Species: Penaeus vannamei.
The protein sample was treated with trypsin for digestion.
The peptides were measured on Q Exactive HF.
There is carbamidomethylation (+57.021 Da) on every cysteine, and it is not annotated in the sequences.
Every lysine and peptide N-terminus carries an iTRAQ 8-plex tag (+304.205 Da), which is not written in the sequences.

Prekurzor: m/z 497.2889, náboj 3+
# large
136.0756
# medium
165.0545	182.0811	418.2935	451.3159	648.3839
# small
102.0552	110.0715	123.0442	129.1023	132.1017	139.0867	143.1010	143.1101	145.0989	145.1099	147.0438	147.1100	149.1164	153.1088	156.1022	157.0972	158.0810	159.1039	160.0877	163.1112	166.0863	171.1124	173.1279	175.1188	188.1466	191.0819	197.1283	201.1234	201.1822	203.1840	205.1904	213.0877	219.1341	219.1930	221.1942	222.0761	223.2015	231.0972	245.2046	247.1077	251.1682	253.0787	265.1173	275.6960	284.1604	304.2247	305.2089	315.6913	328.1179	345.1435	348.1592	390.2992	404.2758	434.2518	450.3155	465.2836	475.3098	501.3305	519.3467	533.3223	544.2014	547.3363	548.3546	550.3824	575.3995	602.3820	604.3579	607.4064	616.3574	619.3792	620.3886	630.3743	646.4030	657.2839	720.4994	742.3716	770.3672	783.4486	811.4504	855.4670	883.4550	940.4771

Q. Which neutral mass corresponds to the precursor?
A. The calculation (m/z − 1.00728) × 3 returns 1488.845 Da.

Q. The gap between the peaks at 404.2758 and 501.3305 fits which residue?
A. The step is 97.0547; proline (P) has residue mass 97.0528 and matches it.

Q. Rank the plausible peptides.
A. VPEYM(ox)VK, probability 0.95

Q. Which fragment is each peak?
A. 136.0756: Imm-Y; 451.3159: y1; 501.3305: b2; 305.2089: intact tag; 630.3743: b3; 102.0552: Imm-E; 940.4771: b5; 550.3824: y2; 404.2758: b1; 602.3820: a3; 275.6960: y2^2

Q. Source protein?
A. Putative tetratricopeptide repeat protein 23 (C7M84_016688, A0A3R7M2C5), residues 64 to 70.

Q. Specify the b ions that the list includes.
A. b1, b2, b3 and b5.

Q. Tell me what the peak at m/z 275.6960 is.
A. Ion: y2^2. m/z: 275.6960. Corresponds to the last 2 residues (VK), charge 2+.

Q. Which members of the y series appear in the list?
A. y1 and y2.